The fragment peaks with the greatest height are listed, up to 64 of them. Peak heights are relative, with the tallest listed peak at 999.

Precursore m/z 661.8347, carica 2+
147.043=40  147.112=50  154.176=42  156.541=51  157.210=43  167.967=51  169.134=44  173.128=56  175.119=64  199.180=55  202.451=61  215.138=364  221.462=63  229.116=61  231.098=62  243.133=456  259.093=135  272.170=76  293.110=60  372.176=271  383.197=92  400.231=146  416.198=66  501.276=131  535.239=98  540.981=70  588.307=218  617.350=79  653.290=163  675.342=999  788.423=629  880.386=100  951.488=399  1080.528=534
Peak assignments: y1 at 175.119 | y3 at 400.231 | y4 at 501.276 | y5 at 588.307 | y6 at 675.342 | y7 at 788.423 | y8 at 951.488 | y9 at 1080.528 | b2 at 243.133 | b3 at 372.176 | b4 at 535.239 | a2 at 215.138 | int EE-CO at 231.098 | int EE at 259.093 | int EY at 293.110
Candidates, best first:
1. LEEYLSSTPQR: 99%
Modifications: none
Bond coverage: 8 of 10
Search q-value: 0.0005
From protein: Dolichyl-diphosphooligosaccharide--protein glycosyltransferase subunit DAD1 (DAD1, P61803)
Neutral mass: 1321.655 Da
Specificity: one end was not made by the enzyme
Order not fixed by the main ion series: L1-E2, P9-Q10

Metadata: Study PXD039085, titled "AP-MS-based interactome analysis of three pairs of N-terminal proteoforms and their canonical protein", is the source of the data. Sample from Homo sapiens. Sample conditions: strain: HEK293T; material: cells (anti-FLAG pull-down from lysate); treatment: bait PAIP1-FLAG canonical (full-length). Digestion of the proteins employed trypsin. Which instrument and fragmentation? Q Exactive HF and HCD.